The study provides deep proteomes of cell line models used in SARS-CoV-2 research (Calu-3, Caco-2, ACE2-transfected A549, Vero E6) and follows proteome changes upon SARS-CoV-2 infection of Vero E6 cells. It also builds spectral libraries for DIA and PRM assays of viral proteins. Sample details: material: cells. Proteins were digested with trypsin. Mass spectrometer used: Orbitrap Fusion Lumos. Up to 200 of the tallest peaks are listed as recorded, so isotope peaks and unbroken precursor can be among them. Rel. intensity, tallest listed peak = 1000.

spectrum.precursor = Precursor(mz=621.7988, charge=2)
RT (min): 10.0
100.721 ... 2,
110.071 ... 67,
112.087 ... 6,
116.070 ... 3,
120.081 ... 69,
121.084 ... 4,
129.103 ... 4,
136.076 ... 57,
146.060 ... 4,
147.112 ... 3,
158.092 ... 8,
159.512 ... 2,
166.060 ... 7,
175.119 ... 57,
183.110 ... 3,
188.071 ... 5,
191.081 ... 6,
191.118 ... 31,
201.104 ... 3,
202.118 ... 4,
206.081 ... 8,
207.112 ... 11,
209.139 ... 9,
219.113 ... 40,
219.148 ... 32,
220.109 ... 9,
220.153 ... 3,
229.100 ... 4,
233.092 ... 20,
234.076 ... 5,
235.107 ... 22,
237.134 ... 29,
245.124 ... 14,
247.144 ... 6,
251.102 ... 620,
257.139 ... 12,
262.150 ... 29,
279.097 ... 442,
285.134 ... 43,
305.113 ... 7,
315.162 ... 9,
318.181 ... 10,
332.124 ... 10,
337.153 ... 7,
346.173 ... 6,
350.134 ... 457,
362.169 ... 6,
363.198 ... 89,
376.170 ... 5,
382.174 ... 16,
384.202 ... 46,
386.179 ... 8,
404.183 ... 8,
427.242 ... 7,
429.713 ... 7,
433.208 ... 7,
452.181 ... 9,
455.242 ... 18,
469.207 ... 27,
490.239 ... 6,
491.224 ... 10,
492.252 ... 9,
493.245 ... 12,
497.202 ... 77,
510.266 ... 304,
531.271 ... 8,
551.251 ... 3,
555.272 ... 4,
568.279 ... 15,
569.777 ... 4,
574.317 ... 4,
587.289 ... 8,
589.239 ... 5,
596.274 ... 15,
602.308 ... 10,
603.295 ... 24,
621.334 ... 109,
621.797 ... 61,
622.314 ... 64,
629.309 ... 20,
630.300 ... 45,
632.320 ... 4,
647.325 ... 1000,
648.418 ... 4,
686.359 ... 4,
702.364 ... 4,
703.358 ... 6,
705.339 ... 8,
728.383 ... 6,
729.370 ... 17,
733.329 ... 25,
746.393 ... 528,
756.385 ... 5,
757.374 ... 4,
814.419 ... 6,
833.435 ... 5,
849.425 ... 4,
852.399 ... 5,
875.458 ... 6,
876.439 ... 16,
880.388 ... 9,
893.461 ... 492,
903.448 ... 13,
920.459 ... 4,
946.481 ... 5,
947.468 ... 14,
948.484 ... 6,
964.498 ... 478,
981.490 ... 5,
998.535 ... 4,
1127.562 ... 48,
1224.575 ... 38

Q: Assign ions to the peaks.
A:
110.071: Imm-H
112.087: Imm-R-NH3
120.081: Imm-F
121.084: Imm-F isotope
136.076: Imm-Y
158.092: y1-NH3
175.119: y1
191.118: int(AF-CO)
207.112: int(YA-CO)
209.139: int(VH-CO)
219.113: int(AF)
219.148: int(FV-CO)
220.153: int(FV-CO) isotope
235.107: int(YA)
237.134: int(VH)
245.124: y2-NH3
247.144: int(FV)
251.102: a2
257.139: int(HF-CO)
262.150: y2
279.097: b2
285.134: int(HF)
315.162: y5-H2O++
318.181: int(AFV)
332.124: b3-H2O
346.173: y3-NH3
350.134: b3
363.198: y3
382.174: int(YAF)
384.202: int(FVH)
386.179: int(HFT)
455.242: int(AFVH)
469.207: a4
491.224: b8++
492.252: y4-H2O
493.245: y4-NH3
497.202: b4
510.266: y4
531.271: int(FVHF)
568.279: a5
596.274: b5
621.797: p++
629.309: y5-H2O
630.300: y5-NH3
647.325: y5
705.339: a6
728.383: y6-H2O
729.370: y6-NH3
733.329: b6
746.393: y6
875.458: y7-H2O
876.439: y7-NH3
893.461: y7
946.481: y8-H2O
947.468: y8-NH3
964.498: y8
1127.562: y9

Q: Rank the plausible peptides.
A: DYAFVHFTSR - 0.99

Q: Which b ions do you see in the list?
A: b2, b3, b4, b5, b6 and b8.

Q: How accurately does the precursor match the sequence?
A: Using the theoretical m/z of 621.7987, one obtains an error of +0.1 ppm.

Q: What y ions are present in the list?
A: y1, y2, y3, y4, y5, y6, y7, y8 and y9.